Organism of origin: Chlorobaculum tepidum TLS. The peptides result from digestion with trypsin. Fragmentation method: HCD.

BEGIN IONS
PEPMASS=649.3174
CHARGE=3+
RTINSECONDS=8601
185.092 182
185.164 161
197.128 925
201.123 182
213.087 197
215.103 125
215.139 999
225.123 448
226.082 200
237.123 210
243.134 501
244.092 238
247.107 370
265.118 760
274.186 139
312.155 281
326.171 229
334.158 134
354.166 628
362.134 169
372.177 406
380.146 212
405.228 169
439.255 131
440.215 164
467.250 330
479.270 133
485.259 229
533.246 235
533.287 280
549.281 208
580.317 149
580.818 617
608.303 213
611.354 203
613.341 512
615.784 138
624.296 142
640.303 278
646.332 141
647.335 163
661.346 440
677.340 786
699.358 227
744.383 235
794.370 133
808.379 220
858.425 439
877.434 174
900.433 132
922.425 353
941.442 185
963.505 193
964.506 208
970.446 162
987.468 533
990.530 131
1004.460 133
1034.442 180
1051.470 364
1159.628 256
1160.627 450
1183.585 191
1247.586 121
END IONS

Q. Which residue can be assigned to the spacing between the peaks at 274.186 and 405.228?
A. Here the gap is 131.042, a match for methionine (M) with its residue mass of 131.040.

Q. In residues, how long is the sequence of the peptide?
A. It contains 17 residues.

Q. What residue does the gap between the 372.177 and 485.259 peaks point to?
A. Taking the difference yields 113.082, in agreement with leucine or isoleucine (L/I), residue mass 113.084.

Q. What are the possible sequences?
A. EIELVDPVENM(+15.99)GAQMVR 0.90 or EIELVDPVENMGAQM(+15.99)VR 0.10
Localization is not certain.

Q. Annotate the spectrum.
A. a2 at 215.14, b2-H2O at 225.12, b2 at 243.13, y2 at 274.19, int VDP at 312.16, int PVE at 326.17, b3-H2O at 354.17, b3 at 372.18, y3 at 405.23, int PVEN at 440.22, b4-H2O at 467.25, b4 at 485.26, y4 at 533.29, y11-NH3 2+ at 615.78, y11 2+ at 624.30, y6 at 661.35, b6 at 699.36, y7-CH4SO at 744.38, y7 at 808.38, y8-CH4SO at 858.43, y16-NH3 2+ at 900.43, y8 at 922.43, y9-CH4SO at 987.47, y9-NH3 at 1034.44, y9 at 1051.47, y11-CH4SO at 1183.59, y11 at 1247.59

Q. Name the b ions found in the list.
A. b2, b3, b4 and b6.

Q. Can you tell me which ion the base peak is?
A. You are looking at a2 at m/z 215.139, which corresponds to the first 2 residues (EI), charge 1+, minus CO.

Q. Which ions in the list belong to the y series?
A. y2, y3, y4, y6, y7, y8, y9 and y11.

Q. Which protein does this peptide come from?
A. Chaperonin GroEL (groEL, Q8KF02), residues 59 to 75.